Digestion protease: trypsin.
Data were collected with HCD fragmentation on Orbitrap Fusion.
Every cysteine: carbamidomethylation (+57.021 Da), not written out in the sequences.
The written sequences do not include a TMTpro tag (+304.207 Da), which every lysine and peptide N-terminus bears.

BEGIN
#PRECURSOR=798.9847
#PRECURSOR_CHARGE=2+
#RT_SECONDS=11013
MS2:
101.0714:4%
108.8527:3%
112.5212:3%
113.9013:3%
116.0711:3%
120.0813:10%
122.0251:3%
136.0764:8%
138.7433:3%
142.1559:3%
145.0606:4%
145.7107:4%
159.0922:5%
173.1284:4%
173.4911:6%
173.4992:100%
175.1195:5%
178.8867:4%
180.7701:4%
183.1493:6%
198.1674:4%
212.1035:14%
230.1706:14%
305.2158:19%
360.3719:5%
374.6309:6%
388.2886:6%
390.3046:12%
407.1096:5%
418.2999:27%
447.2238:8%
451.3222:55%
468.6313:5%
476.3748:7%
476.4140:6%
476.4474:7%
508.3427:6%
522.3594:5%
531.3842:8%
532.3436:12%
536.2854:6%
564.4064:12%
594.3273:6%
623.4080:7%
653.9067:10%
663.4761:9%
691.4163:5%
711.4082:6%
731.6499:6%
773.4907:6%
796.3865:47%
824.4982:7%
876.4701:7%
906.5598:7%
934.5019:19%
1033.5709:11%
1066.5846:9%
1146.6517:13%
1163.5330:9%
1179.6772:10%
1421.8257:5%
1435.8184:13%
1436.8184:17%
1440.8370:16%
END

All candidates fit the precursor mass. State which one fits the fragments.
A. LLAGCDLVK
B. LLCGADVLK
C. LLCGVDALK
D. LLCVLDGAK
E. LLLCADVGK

Answer: B, LLCGADVLK. Ion matches (b and y): 8 for A, 12 for B, 10 for C, 9 for D and 7 for E.

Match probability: 99%
Peak annotations: 305.2158 (whole tag); 390.3046 (a1); 418.2999 (b1); 451.3222 (y1); 531.3842 (b2); 564.4064 (y2); 663.4761 (y3); 691.4163 (b3); 906.5598 (y6); 934.5019 (b6); 1033.5709 (b7); 1066.5846 (y7); 1146.6517 (b8); 1179.6772 (y8)